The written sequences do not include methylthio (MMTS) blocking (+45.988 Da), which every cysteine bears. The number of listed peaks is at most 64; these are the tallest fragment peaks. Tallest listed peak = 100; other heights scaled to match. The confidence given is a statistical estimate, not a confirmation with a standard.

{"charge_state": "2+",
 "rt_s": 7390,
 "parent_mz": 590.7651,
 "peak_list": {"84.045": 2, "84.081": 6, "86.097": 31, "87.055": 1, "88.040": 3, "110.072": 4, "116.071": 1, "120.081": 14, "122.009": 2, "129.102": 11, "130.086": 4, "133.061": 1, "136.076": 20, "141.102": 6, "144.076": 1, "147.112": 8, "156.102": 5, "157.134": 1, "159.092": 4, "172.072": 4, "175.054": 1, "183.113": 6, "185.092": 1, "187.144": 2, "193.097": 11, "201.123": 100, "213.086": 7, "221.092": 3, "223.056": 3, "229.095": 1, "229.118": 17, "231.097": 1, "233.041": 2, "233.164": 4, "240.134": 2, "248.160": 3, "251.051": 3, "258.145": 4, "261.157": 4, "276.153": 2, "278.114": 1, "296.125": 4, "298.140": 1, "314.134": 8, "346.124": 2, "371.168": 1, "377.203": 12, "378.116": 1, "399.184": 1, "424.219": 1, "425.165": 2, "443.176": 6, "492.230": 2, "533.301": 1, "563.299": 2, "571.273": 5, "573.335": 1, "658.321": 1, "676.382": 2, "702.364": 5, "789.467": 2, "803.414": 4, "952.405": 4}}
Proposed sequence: DICTLPDTEK (confidence 99%)
Formula: C48H81N11O19S2; Calculated mass: 1179.5152 Da; Precursor error: +0.4 ppm; Matched intensity: 69%; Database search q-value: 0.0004; Protein: Albumin (ALB, P02769); Protein positions: 535-544; Observed mass: 1179.516 Da; Specificity: one end was not made by the enzyme
Ion assignments: 84.045 [imm. E-H2O], 84.081 [imm. K-NH3], 86.097 [imm. L/I], 88.040 [a1], 129.102 [y1-H2O], 130.086 [y1-NH3], 147.112 [y1], 185.092 [PD-CO internal], 201.123 [a2], 213.086 [PD internal], 223.056 [CT-CO internal], 229.118 [b2], 231.097 [TE internal], 233.041 [CT-H2O internal], 251.051 [CT internal], 258.145 [y2-H2O], 276.153 [y2], 296.125 [PDT-H2O internal], 314.134 [PDT internal], 346.124 [DTE internal], 377.203 [y3], 378.116 [b3], 443.176 [PDTE internal], 492.230 [y4], 571.273 [y5-H2O], 702.364 [y6], 803.414 [y7], 952.405 [y8]

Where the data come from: Organism(s): Homo sapiens. Sample conditions: strain: MV4-11; material: nuclear extract of leukemia cells; treatment: anti-BRD4 pull-down; extract: BRD4 immunopurification, on-bead digest. Enzyme: trypsin. The instrument was Q Exactive, and the fragmentation method was HCD.